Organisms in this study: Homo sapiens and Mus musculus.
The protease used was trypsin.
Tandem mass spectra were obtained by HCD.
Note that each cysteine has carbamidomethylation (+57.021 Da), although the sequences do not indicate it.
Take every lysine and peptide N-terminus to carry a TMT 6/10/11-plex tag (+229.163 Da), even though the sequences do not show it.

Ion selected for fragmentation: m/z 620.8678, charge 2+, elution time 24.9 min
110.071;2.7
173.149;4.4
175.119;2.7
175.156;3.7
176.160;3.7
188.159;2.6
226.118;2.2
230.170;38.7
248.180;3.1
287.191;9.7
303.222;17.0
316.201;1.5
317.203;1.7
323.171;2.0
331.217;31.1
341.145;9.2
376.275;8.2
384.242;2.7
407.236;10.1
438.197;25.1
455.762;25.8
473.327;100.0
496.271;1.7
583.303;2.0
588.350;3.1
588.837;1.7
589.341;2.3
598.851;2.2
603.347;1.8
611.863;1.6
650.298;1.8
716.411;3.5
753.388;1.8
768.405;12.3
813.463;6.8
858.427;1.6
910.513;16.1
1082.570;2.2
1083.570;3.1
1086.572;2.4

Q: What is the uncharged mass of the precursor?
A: Result 1239.721 Da; calc: (m/z − 1.00728) × 2.

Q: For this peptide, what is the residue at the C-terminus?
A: K = lysine.

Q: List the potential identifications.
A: {"TPPGADPK": "99%"}

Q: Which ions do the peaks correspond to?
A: 226.12: int. PGA, 230.17: cleaved tag, 303.22: a(1)+, 323.17: int. PPGA, 331.22: b(1)+, 341.15: int. PGAD, 376.28: y(1)+, 407.24: y(6)++, 438.20: int. PPGAD, 455.76: y(7)++, 473.33: y(2)+, 588.35: y(3)+, 611.86: parent-H2O++, 716.41: y(5)+, 768.41: b(6)+, 813.46: y(6)+, 910.51: y(7)+

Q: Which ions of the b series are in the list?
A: b1 and b6.

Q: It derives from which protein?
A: Anaphase-promoting complex subunit 10 (ANAPC10, Q9UM13, Homo sapiens), residues 7 to 14 (shared; other genes: 1).

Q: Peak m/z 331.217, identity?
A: At m/z 331.217 the ion is b(1)+, which denotes the first residue (T), charge 1+.